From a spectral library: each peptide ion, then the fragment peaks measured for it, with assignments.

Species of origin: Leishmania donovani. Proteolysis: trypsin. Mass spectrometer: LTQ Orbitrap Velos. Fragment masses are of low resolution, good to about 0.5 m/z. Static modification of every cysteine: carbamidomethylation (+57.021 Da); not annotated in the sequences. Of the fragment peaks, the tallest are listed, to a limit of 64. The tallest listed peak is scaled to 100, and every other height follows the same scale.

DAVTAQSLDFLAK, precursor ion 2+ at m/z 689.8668
286.10(28%) "b3" | 331.22(11%) "y3" | 341.14(25%) | 343.21(8%) | 369.30(19%) "b4-18" |
377.18(10%) | 387.23(33%) "b4" | 412.24(8%) | 440.26(60%) "b5-18" | 458.38(30%) "b5" |
468.25(11%) | 478.29(36%) "y4" | 489.27(11%) | 516.36(13%) | 518.37(18%) |
545.33(8%) | 551.17(10%) | 568.32(18%) "b6-18" | 586.35(36%) "b6" | 593.32(54%) "y5" |
599.25(8%) | 603.39(16%) | 606.12(8%) | 625.42(14%) | 641.31(10%) |
643.52(11%) | 644.43(44%) | 655.41(12%) "b7-18" | 656.24(13%) "b7-17" | 658.35(8%) |
666.32(13%) | 703.41(9%) | 706.51(39%) "y6" | 734.39(23%) | 761.52(33%) |
768.49(9%) "b8-18" | 775.55(20%) | 779.44(20%) | 786.35(33%) "b8" | 792.23(13%) |
793.52(100%) "y7" | 794.45(10%) "y7 M+1" | 800.51(9%) | 860.53(17%) | 883.45(8%) "b9-18" |
885.40(10%) | 889.52(43%) | 892.53(14%) | 901.44(22%) "b9" | 903.59(40%) |
905.46(11%) | 921.53(98%) "y8" | 922.51(9%) "y8 M+1" | 988.51(9%) | 992.40(83%) "y9" |
1018.53(22%) | 1048.56(11%) "b10" | 1093.62(97%) "y10" | 1094.58(16%) "y10 M+1" | 1116.55(9%) |
1130.41(8%) | 1143.63(11%) "b11-18" | 1161.64(25%) "b11" | 1232.59(15%) "b12"
Assignment confidence: firm